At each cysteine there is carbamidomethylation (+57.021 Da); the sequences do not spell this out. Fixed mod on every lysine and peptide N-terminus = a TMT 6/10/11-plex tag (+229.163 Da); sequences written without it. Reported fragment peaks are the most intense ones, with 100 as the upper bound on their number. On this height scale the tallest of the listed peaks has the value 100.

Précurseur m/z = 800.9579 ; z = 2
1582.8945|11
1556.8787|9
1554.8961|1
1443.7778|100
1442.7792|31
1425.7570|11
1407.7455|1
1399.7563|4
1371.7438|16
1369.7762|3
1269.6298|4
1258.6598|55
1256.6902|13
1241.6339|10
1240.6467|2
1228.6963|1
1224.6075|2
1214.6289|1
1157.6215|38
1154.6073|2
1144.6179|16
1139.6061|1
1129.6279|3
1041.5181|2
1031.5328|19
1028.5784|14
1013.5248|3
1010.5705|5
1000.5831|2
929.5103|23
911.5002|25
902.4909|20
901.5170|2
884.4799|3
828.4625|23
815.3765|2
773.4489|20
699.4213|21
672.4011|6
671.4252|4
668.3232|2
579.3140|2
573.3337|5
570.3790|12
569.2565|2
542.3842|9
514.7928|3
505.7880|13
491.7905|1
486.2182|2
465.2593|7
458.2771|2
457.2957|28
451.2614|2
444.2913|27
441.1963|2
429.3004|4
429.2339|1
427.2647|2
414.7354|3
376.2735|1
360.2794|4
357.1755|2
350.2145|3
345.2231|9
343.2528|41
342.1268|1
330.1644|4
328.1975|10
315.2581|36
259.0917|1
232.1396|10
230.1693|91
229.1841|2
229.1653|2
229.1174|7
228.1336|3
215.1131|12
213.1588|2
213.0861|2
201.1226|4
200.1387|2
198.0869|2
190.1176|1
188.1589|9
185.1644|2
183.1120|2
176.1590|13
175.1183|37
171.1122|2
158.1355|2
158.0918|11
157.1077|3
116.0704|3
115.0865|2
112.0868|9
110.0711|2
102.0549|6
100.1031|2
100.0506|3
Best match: INLEETVEVLGR
Confidence: confident, 99%
Modified residues: only the fixed ones
Elemental formula: C67[13C]4H122N17[15N]O23
Theoretical neutral mass: 1599.9035 Da
Mass error: -1.4 ppm
Matched intensity: 71%
Backbone bonds with an ion: 11 of 11
Residues whose order the peaks leave open: none
Ion assignments: 102.0549 (Imm-E), 112.0868 (Imm-R-NH3), 157.1077 (y1-H2O), 158.0918 (y1-NH3), 171.1122 (int LG), 175.1183 (y1), 183.1120 (int TV-H2O), 185.1644 (int VL-CO), 200.1387 (int NL-CO), 201.1226 (int TV), 213.1588 (int VL), 215.1131 (y2-NH3), 228.1336 (int NL), 229.1174 (int VE), 230.1693 (tag ion), 232.1396 (y2), 259.0917 (int EE), 315.2581 (a1), 328.1975 (y3-NH3), 330.1644 (int ETV), 343.2528 (b1), 345.2231 (y3), 357.1755 (int NLE), 427.2647 (y4-NH3), 429.2339 (int TVEV), 429.3004 (a2), 444.2913 (y4), 457.2957 (b2), 486.2182 (int NLEE), 542.3842 (a3), 570.3790 (b3), 573.3337 (y5), 671.4252 (a4), 672.4011 (y6), 699.4213 (b4), 773.4489 (y7), 828.4625 (b5), 884.4799 (y8-H2O), 901.5170 (a6), 902.4909 (y8), 911.5002 (b6-H2O), 929.5103 (b6), 1000.5831 (a7), 1010.5705 (b7-H2O), 1013.5248 (y9-H2O), 1028.5784 (b7), 1031.5328 (y9), 1129.6279 (a8), 1139.6061 (b8-H2O), 1144.6179 (y10), 1157.6215 (b8), 1228.6963 (a9), 1240.6467 (y11-H2O), 1241.6339 (y11-NH3), 1256.6902 (b9), 1258.6598 (y11), 1369.7762 (b10)

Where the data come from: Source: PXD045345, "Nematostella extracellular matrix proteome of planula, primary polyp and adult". Sampled organism(s): Nematostella vectensis. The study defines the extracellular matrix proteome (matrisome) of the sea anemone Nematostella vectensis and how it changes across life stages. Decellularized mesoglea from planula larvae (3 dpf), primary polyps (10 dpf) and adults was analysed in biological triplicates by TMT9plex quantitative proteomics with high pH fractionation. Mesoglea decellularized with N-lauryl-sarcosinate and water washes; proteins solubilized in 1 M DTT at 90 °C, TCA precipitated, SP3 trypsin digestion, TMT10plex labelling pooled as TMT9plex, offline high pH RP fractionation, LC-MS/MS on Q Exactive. Sample conditions: material: decellularized mesoglea (extracellular matrix). The sample was digested using trypsin. Instrument | Q Exactive.